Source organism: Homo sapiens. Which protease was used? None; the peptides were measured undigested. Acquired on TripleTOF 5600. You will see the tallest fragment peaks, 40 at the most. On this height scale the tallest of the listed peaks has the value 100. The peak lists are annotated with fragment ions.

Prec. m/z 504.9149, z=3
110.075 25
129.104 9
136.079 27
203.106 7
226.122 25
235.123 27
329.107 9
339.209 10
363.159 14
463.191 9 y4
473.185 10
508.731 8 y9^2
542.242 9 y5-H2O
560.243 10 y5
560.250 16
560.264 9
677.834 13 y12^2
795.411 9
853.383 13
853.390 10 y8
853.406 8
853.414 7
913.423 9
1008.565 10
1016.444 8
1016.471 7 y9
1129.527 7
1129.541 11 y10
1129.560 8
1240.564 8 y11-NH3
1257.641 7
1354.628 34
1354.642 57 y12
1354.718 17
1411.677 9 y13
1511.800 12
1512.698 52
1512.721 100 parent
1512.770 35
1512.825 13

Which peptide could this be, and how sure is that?
TGPQLYGVHPHGSY
Conf.: confident

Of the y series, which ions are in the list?
y4, y5, y8, y9, y10, y12 and y13.

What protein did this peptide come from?
Proteasome subunit beta type-10 (PSMB10, P40306), residues 145 to 158.

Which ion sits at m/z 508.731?
m/z 508.731 is labelled y9^2, which refers to the last 9 residues (YGVHPHGSY), charge 2+.